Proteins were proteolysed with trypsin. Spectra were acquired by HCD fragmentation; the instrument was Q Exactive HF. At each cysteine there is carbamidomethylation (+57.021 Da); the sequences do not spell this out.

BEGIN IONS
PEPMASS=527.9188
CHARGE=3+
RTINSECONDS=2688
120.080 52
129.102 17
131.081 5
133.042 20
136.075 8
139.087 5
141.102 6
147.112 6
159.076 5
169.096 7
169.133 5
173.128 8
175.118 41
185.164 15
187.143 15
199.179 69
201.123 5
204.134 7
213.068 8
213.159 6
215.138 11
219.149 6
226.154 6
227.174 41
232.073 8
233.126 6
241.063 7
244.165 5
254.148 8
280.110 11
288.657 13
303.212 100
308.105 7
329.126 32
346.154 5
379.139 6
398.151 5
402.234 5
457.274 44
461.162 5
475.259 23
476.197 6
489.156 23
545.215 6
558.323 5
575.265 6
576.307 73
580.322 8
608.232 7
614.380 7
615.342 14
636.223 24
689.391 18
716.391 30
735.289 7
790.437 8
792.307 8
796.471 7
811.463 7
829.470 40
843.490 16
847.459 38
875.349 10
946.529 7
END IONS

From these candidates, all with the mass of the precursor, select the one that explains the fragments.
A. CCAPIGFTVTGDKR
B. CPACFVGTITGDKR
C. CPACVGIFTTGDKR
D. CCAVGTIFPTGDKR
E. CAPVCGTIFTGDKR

Choice B (CPACFVGTITGDKR). How many b and y ions match? 6 for A, 14 for B, 7 for C, 5 for D and 7 for E.

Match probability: 99%
Fragment matches: y2 = 303.212 | y5 = 576.307 | immonium F = 120.080 | y1 = 175.118 | y8 = 847.459 | b3 = 329.126 | b5 = 636.223 | y4 = 475.259 | b4 = 489.156 | a1 = 133.042 | y6 = 689.391 | int. TI-28 = 187.143 | y5^2 = 288.657 | int. TI = 215.138 | int. CF-28 = 280.110 | b8-18 = 875.349 | b7 = 792.307 | y7 = 790.437 | int. AC = 232.073 | b6 = 735.289 | y9 = 946.529 | int. CF = 308.105 | a5 = 608.232 | int. PA = 169.096 | int. ACF = 379.139 | int. PACFV = 575.265 | int. PA-28 = 141.102 | int. GT = 159.076 | int. GT-28 = 131.081 | a4 = 461.162